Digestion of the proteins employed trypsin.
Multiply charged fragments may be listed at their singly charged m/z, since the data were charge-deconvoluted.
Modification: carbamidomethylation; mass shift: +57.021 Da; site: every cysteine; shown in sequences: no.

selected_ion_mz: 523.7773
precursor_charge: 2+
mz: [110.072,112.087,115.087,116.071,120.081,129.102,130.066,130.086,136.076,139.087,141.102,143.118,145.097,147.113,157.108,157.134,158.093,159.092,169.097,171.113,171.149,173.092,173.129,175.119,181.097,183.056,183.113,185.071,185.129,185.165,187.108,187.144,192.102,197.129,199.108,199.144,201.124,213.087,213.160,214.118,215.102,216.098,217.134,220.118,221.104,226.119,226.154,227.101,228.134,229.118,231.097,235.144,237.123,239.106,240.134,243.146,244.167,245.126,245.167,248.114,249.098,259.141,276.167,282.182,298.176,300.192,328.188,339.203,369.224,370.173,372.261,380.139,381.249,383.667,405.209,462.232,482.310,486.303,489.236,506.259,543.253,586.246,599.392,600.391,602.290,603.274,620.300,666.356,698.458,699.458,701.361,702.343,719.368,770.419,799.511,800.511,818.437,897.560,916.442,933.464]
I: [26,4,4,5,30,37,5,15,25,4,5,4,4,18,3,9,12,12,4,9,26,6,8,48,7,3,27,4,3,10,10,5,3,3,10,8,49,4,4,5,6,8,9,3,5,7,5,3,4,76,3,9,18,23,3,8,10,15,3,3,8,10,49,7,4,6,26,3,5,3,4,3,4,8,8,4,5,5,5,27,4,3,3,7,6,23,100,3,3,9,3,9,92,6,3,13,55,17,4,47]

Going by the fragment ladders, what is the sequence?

Charge 2+ and m/z 523.7773 put the neutral mass of the precursor at 1045.540 Da.

y-ion ladder, read starting at the C-terminus, from H2O plus a proton (19.018):
y1 175.119: +156.101 = R
y2 276.167: +101.048 = T
y3 405.209: +129.042 = E
y4 506.259: +101.050 = T
y5 620.300: +114.041 = N
y6 719.368: +99.068 = V
y7 818.437: +99.069 = V
y8 933.464: +115.027 = D
From the final y ion to the whole peptide (MH+): 113.08 = L/I

b-ion series, N-terminus onward, starting at 1.007 (a proton):
b2 229.118: +228.111 = maybe D + L/I, or E + V, or M + P; order not shown
b3 328.188: +99.070 = V

This spectrum was matched to LDVVNTETR, which has a computed mass of 1045.540 Da. These steps cannot tell L from I.

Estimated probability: 99%
Explained peaks: 112.087 [immonium R-NH3]; 157.108 [y_1-H2O]; 158.093 [y_1-NH3]; 171.149 [VV-CO internal]; 175.119 [y_1]; 187.108 [DV-CO internal]; 199.144 [VV internal]; 201.124 [a_2]; 213.087 [TE-H2O internal]; 214.118 [VN internal]; 215.102 [DV internal]; 216.098 [NT internal]; 229.118 [b_2]; 231.097 [TE internal]; 259.141 [y_2-NH3]; 276.167 [y_2]; 300.192 [a_3]; 328.188 [b_3]; 405.209 [y_3]; 489.236 [y_4-NH3]; 506.259 [y_4]; 602.290 [y_5-H2O]; 603.274 [y_5-NH3]; 620.300 [y_5]; 701.361 [y_6-H2O]; 702.343 [y_6-NH3]; 719.368 [y_6]; 818.437 [y_7]; 916.442 [y_8-NH3]; 933.464 [y_8]